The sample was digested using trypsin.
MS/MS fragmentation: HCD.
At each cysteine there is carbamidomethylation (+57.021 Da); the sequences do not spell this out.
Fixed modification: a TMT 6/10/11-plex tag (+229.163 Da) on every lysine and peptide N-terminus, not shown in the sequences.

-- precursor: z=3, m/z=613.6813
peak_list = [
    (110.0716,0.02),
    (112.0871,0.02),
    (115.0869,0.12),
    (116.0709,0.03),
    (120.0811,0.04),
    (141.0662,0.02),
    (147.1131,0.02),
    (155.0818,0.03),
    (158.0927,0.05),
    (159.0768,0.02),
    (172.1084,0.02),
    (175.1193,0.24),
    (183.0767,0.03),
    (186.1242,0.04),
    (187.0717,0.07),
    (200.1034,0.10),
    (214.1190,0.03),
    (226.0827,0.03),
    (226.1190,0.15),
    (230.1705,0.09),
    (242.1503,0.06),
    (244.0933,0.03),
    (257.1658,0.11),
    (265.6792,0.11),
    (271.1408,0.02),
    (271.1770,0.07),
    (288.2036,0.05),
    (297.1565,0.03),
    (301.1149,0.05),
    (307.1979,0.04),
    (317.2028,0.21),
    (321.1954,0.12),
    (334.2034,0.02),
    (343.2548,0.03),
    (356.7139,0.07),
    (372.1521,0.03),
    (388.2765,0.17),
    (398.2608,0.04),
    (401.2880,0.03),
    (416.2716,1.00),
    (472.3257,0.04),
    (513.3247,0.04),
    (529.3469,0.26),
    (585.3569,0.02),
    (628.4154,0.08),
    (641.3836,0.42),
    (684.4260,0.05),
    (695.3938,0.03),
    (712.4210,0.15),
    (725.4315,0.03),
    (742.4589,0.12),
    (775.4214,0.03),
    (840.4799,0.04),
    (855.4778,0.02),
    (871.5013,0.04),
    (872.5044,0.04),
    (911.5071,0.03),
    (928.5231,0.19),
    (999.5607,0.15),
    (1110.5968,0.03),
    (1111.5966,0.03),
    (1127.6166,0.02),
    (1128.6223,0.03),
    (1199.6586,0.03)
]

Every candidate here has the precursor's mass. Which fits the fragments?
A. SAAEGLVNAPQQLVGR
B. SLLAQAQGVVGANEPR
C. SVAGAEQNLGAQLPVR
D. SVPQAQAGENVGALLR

D.

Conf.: confident
Explained peaks:
112.09: immonium R-17
158.09: y1-17
159.08: int(GE-28)
172.11: int(QA-28)
175.12: y1
186.12: int(NV-28)
187.07: int(GE)
200.10: int(QA)
214.12: int(NV)
226.08: int(EN-18)
226.12: int(PQ)
230.17: intact tag
242.15: int(GAL)
244.09: int(EN)
271.14: int(AQA)
271.18: y2-17
288.20: y2
297.16: int(PQA)
301.11: int(GEN)
317.20: b1
372.15: int(AGEN)
388.28: a2
398.26: b2-18
401.29: y3
416.27: b2
472.33: y4
513.32: b3
529.35: y5
628.42: y6
641.38: b4
684.43: a5
695.39: b5-17
712.42: b5
725.43: y7-17
742.46: y7
840.48: b6
871.50: y8
872.50: y8 13C
928.52: y9
999.56: y10
1110.60: y11-17
1111.60: y11-17 13C
1127.62: y11